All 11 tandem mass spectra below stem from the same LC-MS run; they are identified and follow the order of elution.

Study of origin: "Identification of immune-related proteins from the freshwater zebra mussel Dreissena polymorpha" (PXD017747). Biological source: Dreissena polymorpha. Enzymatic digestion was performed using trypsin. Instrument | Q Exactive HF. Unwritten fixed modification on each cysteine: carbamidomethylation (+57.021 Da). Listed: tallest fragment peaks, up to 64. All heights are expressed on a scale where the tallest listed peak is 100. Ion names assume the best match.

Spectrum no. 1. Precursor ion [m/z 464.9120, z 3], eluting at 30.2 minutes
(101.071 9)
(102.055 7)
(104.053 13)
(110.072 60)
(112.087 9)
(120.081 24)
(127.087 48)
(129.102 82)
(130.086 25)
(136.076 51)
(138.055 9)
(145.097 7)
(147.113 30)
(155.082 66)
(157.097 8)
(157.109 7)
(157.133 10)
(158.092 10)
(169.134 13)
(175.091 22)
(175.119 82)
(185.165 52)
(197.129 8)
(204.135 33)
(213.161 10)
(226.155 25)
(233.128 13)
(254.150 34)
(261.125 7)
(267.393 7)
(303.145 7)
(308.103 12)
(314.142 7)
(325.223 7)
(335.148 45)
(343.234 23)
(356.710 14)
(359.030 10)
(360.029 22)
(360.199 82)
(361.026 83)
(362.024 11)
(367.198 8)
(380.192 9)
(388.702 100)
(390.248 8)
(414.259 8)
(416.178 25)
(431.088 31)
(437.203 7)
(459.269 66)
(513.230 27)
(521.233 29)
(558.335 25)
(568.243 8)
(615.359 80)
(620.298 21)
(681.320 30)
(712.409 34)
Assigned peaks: 112.087 is R-NH3 immonium | 157.109 is y1-H2O | 158.092 is y1-NH3 | 175.119 is y1 | 254.150 is int(PGV) | 356.710 is y8²⁺ | 360.199 is y4 | 416.178 is b4 | 459.269 is y5 | 513.230 is b5 | 558.335 is y6 | 615.359 is y7 | 681.320 is b7 | 712.409 is y8
Hits: {"KDDGPPAPGVVGAGR": 0.99}
Elemental formula: C59H97N19O20 | Error: -1.1 ppm | Cleavages seen: 8 of 14 | Order not shown by the fragments: K1-G4, P6-A7, G12-G14

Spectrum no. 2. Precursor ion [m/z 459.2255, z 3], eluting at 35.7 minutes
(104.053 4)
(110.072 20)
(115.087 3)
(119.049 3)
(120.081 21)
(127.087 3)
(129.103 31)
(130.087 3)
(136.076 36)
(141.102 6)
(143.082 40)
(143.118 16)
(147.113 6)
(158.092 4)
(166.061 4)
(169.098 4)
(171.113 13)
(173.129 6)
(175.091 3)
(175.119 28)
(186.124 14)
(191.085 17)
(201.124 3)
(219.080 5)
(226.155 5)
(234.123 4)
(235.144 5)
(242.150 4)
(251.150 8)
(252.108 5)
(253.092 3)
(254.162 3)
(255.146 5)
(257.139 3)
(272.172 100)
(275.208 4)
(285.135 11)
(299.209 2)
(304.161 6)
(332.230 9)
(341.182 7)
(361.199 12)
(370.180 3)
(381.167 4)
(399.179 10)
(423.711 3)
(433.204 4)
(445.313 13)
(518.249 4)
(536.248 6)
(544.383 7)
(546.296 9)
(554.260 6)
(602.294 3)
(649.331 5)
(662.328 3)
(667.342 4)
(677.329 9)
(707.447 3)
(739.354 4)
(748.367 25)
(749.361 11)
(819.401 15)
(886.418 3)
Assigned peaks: 104.053 is M immonium | 110.072 is H immonium | 120.081 is F immonium | 158.092 is y1-NH3 | 175.119 is y1 | 191.085 is a2 | 219.080 is b2 | 252.108 is b4²⁺ | 254.162 is y2-H2O | 255.146 is y2-NH3 | 272.172 is y2 | 341.182 is int(PKD) | 399.179 is int(FHN)
Hits: {"SMFHNFPKDPR": 0.90}
Elemental formula: C62H90N18O16S | Error: +3.2 ppm | Cleavages seen: 4 of 10 | Order not shown by the fragments: S1-M2, F3-H4, N5-D9
Another precursor seems to contribute: LHDTSIYVLGKK, charge 3, m/z 458.60; its peaks: 147.113 is y1 | 251.150 is b2 | 275.208 is y2 | 332.230 is y3 | 445.313 is y4 | 544.383 is y5 | 554.260 is b5 | 667.342 is b6 | 707.447 is y6

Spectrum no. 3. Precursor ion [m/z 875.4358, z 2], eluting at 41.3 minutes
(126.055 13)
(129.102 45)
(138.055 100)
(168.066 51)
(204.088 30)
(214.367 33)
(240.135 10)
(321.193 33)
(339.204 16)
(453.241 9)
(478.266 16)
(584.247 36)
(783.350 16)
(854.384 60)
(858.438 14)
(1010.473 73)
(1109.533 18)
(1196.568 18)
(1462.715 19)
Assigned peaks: 129.102 is y1-H2O | 240.135 is b2 | 321.193 is b3-H2O | 339.204 is b3 | 453.241 is b4 | 584.247 is y4 | 783.350 is y6 | 854.384 is y7 | 1010.473 is y9 | 1109.533 is y10 | 1196.568 is y11
Hits: {"(-17.03)-QKVNTSVGVAAQNCYK": 0.99}
Elemental formula: C74H120N22O25S | Error: +3.1 ppm | Cleavages seen: 9 of 15 | Order not shown by the fragments: Q1-K2, G8-V9, A11-Q12, N13-K16

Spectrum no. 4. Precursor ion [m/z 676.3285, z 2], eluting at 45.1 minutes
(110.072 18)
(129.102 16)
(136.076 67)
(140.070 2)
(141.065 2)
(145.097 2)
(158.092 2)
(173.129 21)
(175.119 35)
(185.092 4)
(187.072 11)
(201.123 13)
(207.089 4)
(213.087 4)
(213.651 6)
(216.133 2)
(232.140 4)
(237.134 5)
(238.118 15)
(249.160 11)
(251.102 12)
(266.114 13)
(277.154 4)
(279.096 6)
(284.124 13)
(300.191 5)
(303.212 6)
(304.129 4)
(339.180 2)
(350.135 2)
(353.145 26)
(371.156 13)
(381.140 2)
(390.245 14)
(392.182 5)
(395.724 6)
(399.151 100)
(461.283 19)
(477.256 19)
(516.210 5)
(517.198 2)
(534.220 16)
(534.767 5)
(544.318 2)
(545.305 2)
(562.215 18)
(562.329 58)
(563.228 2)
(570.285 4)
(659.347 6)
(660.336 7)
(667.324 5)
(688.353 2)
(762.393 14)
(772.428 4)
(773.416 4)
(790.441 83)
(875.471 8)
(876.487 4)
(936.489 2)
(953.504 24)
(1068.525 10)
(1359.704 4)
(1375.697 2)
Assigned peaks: 136.076 is Y immonium | 158.092 is y1-NH3 | 175.119 is y1 | 185.092 is a2 | 187.072 is int(AD) | 213.087 is b2 | 216.133 is int(SK) | 249.160 is int(YL-CO) | 251.102 is int(DY-CO) | 266.114 is b3-H2O | 277.154 is int(YL) | 279.096 is int(DY) | 284.124 is b3 | 303.212 is y2 | 339.180 is y6²⁺ | 350.135 is int(ADY) | 371.156 is a4 | 381.140 is b4-H2O | 390.245 is y3 | 392.182 is int(DYL) | 395.724 is y7²⁺ | 399.151 is b4 | 461.283 is y4 | 477.256 is y8²⁺ | 534.220 is a5 | 534.767 is y9²⁺ | 544.318 is y5-H2O | 545.305 is y5-NH3 | 562.215 is b5 | 562.329 is y5 | 570.285 is y10²⁺ | 659.347 is y6-H2O | 660.336 is y6-NH3 | 667.324 is precursor-H2O²⁺ | 772.428 is y7-H2O | 773.416 is y7-NH3 | 790.441 is y7 | 953.504 is y8 | 1068.525 is y9
Hits: {"(-17.03)-QTADYLDTASKR": 0.99}
Elemental formula: C57H90N16O22 | Error: +0.7 ppm | Cleavages seen: 10 of 11 | Order not shown by the fragments: Q1-T2

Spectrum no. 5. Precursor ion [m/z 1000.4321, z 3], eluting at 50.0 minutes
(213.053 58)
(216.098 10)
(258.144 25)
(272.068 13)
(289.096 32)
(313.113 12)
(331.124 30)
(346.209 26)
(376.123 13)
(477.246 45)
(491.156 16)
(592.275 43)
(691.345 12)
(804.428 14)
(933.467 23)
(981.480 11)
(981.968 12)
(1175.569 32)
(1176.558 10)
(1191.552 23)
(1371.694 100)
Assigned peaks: 216.098 is int(QS) | 258.144 is y2-NH3 | 289.096 is int(QC) | 313.113 is b3-H2O | 331.124 is b3 | 346.209 is y3 | 477.246 is y4 | 491.156 is b4 | 592.275 is y5 | 691.345 is y6 | 804.428 is y7 | 933.467 is y8 | 981.480 is y17²⁺ | 1175.569 is y10 | 1371.694 is y12
Hits: {"SDQCQCMQSQCSKPVNQELVDMAQK": 0.90}
Elemental formula: C117H195N37O45S5 | Error: +1.1 ppm | Cleavages seen: 11 of 24 | Order not shown by the fragments: S1-Q3, Q5-Q8, S9-K13, P14-V15, N16-Q17, A23-K25

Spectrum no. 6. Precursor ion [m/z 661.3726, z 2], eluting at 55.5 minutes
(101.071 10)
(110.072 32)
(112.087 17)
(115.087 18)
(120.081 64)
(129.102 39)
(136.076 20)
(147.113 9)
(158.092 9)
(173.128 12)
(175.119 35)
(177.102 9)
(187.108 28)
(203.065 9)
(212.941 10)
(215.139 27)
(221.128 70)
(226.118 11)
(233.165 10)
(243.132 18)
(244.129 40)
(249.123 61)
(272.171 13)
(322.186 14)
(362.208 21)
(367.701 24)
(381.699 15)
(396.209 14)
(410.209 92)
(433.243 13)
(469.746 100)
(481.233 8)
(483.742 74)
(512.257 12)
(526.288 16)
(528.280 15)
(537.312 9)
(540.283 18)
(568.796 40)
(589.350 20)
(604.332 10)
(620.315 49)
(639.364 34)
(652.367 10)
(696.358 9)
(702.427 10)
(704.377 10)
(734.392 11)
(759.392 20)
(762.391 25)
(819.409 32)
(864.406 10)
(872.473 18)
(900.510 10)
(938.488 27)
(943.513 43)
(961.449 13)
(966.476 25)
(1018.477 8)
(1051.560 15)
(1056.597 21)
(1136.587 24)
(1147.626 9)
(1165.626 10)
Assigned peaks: 112.087 is R-NH3 immonium | 120.081 is F immonium | 158.092 is y1-NH3 | 175.119 is y1 | 221.128 is a2 | 249.123 is b2 | 362.208 is b3 | 433.243 is b4 | 537.312 is y10²⁺ | 620.315 is y6 | 652.367 is precursor-H2O²⁺ | 702.427 is b6 | 759.392 is y7-NH3 | 872.473 is y8-NH3 | 943.513 is y9-NH3 | 1056.597 is y10-NH3 | 1147.626 is b11
Hits: {"TFIAIRPSGFGR": 0.90}
Elemental formula: C61H96N18O15 | Error: +0.3 ppm | Cleavages seen: 5 of 11 | Order not shown by the fragments: T1-F2, I5-R6, P7-G11

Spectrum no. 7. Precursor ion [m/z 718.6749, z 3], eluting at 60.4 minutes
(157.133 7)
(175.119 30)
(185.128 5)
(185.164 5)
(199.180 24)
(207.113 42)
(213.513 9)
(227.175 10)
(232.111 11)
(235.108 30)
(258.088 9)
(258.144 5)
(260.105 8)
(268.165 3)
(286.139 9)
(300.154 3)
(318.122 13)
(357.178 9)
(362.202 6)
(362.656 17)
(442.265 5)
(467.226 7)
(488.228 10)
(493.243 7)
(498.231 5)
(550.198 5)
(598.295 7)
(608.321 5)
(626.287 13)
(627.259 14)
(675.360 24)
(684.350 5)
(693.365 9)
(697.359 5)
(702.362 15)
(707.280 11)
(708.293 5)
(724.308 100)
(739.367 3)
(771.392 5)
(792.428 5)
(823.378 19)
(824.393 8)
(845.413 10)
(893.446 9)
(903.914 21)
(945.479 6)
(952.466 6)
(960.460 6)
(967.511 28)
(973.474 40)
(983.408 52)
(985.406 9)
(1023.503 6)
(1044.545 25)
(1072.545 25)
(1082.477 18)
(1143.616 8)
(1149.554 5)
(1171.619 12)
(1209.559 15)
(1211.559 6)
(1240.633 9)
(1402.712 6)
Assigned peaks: 175.119 is y1 | 207.113 is a2 | 232.111 is int(VC-CO) | 235.108 is b2 | 260.105 is int(VC) | 357.178 is int(EQV) | 362.656 is y5²⁺ | 467.226 is y3 | 498.231 is int(PRDE) | 550.198 is int(PCYE) | 626.287 is int(PRDEQ) | 627.259 is y4 | 707.280 is y5-NH3 | 724.308 is y5 | 823.378 is y6 | 845.413 is b7 | 903.914 is y14²⁺ | 945.479 is a8 | 960.460 is y15²⁺ | 973.474 is b8 | 983.408 is y7 | 1044.545 is a9 | 1072.545 is b9 | 1082.477 is y8 | 1143.616 is a10 | 1171.619 is b10
Hits: {"SFIPRDEQVVCVPCYER": 0.99}
Elemental formula: C93H144N26O29S2 | Error: -0.2 ppm | Cleavages seen: 11 of 16 | Order not shown by the fragments: S1-F2, P4-E7, Y15-E16
Another precursor seems to contribute: LIADACVSIMSQK, charge 2, m/z 718.37; its peaks: 227.175 is b2 | 362.202 is y3 | 493.243 is y4 | 693.365 is y6 | 792.428 is y7 | 952.466 is y8 | 1023.503 is y9 | 1209.559 is y11

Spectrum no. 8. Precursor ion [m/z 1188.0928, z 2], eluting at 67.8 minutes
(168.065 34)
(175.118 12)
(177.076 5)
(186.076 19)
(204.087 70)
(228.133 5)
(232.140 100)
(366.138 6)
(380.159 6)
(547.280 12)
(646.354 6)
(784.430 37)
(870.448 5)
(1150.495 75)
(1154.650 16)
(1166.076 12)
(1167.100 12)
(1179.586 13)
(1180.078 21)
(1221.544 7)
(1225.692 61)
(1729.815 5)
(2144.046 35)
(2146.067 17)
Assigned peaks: 175.118 is y1 | 228.133 is int(NI) | 232.140 is y2 | 380.159 is b3 | 547.280 is y5 | 646.354 is y6 | 784.430 is y15²⁺ | 870.448 is y17²⁺ | 1150.495 is b11 | 1154.650 is y11 | 1179.586 is precursor-NH3²⁺ | 1180.078 is precursor-NH3²⁺ 13C | 1221.544 is b12 | 1225.692 is y12 | 1729.815 is b17 | 2144.046 is b21
Hits: {"MFTAANGDRADAPNIAIVVTDGR": 0.90}
Elemental formula: C100H163N31O34S | Error: +0.5 ppm | Cleavages seen: 9 of 22 | Order not shown by the fragments: M1-T3, A4-N6, G7-D8, R9-D11, P13-I17, V19-D21

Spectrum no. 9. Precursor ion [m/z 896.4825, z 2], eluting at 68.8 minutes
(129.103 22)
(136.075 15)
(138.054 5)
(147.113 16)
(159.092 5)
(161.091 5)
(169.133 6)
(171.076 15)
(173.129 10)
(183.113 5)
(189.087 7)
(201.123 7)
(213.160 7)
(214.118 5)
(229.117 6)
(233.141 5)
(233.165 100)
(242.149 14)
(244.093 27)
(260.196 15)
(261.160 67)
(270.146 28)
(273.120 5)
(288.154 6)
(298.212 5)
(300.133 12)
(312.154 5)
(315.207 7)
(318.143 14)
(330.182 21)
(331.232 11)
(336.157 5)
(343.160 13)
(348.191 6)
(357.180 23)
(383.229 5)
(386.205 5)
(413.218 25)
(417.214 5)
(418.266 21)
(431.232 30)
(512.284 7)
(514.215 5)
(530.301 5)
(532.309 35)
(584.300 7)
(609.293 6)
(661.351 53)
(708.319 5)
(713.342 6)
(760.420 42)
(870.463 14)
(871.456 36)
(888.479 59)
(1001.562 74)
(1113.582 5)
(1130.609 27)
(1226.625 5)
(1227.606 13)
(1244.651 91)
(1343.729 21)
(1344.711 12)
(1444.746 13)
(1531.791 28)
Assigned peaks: 129.103 is y1-H2O | 147.113 is y1 | 161.091 is int(ST-CO) | 171.076 is int(ST-H2O) | 173.129 is int(TV-CO) | 183.113 is int(TV-H2O) | 189.087 is int(ST) | 201.123 is int(TV) | 214.118 is int(VN) | 229.117 is int(VE) | 233.165 is a2 | 242.149 is int(IQ) | 244.093 is int(NE) | 260.196 is y2 | 261.160 is b2 | 270.146 is int(STV-H2O) | 273.120 is int(NSA) | 288.154 is int(STV) | 318.143 is int(FST-H2O) | 330.182 is b3-H2O | 331.232 is y3 | 336.157 is int(FST) | 343.160 is int(VNE) | 348.191 is b3 | 386.205 is int(NSAL) | 418.266 is y4 | 431.232 is b4-H2O | 530.301 is b5-H2O | 532.309 is y5 | 661.351 is y6 | 760.420 is y7 | 870.463 is y8-H2O | 871.456 is y8-NH3 | 888.479 is y8 | 1001.562 is y9 | 1113.582 is b10-H2O | 1130.609 is y10 | 1226.625 is y11-H2O | 1244.651 is y11 | 1343.729 is y12 | 1531.791 is y14
Hits: {"LFSTVNEIQVENSALK": 0.99}
Elemental formula: C79H130N20O27 | Error: +5.0 ppm | Cleavages seen: 14 of 15 | Order not shown by the fragments: L1-F2

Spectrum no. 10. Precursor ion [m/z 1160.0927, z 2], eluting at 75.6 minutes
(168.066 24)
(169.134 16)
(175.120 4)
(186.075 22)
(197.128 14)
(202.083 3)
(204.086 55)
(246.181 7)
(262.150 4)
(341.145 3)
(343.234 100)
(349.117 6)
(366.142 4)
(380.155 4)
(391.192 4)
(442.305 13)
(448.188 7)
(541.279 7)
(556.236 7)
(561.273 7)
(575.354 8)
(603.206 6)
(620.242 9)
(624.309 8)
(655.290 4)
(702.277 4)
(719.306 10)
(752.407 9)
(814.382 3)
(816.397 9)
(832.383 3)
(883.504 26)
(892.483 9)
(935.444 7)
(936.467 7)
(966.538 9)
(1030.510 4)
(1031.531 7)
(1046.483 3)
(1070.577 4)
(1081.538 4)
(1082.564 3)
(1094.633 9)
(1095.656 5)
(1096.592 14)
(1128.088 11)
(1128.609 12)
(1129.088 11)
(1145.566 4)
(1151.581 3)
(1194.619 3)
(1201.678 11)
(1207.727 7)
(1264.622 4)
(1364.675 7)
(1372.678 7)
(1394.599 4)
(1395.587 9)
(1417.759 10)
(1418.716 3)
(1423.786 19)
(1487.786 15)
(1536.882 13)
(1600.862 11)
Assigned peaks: 246.181 is y2 | 341.145 is b4-H2O | 343.234 is y3 | 349.117 is int(SNM(+15.99)) | 442.305 is y4 | 448.188 is int(VSNM(+15.99)) | 541.279 is int(PTGWV) | 556.236 is b6-CH4SO | 603.206 is b6-NH3 | 620.242 is b6 | 702.277 is b7-NH3 | 719.306 is b7 | 814.382 is b8-H2O | 832.383 is b8 | 883.504 is y8 | 966.538 is y9-CH4SO | 1094.633 is y10-CH4SO | 1128.088 is precursor-CH4SO²⁺ | 1151.581 is precursor-NH3²⁺ | 1207.727 is y11-CH4SO | 1372.678 is b13-CH4SO | 1487.786 is y13 | 1536.882 is y14-CH4SO | 1600.862 is y14
Hits: {"DGVSNM(+15.99)VISEIKM(+15.99)PTGWVPVK": 0.90}
Elemental formula: C102H167N25O32S2 | Error: +2.5 ppm | Cleavages seen: 7 of 20 | Order not shown by the fragments: D1-M6, S9-M13, P14-W17, V20-K21

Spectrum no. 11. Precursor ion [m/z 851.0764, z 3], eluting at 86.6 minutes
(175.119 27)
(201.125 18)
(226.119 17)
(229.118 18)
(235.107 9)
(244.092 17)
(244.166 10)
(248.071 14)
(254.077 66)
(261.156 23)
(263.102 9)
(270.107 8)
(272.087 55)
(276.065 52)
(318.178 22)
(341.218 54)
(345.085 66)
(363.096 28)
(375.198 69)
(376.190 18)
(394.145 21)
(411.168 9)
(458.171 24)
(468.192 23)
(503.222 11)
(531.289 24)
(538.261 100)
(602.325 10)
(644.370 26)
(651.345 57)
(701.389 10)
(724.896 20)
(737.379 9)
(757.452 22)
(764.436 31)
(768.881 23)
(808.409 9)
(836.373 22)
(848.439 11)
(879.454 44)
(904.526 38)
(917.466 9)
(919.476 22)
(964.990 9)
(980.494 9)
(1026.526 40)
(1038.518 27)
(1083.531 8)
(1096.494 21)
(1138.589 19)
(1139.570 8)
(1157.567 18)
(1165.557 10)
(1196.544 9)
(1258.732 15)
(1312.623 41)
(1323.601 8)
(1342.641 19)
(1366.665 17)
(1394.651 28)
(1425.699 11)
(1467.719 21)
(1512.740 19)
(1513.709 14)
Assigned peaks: 201.125 is int(SI) | 229.118 is int(DI) | 235.107 is int(FD-CO) | 248.071 is a2 | 261.156 is y2 | 263.102 is int(FD) | 276.065 is b2 | 318.178 is y3 | 345.085 is b3-H2O | 363.096 is b3 | 375.198 is y4 | 394.145 is int(MFD) | 458.171 is b4-H2O | 538.261 is y5 | 651.345 is y6 | 764.436 is y7 | 836.373 is b7 | 879.454 is y8 | 964.990 is y18²⁺ | 1026.526 is y9 | 1038.518 is y19²⁺ | 1096.494 is b9 | 1138.589 is y21²⁺ | 1139.570 is y10-H2O | 1157.567 is y10 | 1323.601 is b12 | 1342.641 is y13 | 1366.665 is a13 | 1394.651 is b13
Hits: {"DCSIFGRPYLGGAMFDIIYGGNK": 0.99}
Elemental formula: C115H171N29O33S2 | Error: +1.5 ppm | Cleavages seen: 17 of 22 | Order not shown by the fragments: D1-C2, G6-R7, P8-Y9, N22-K23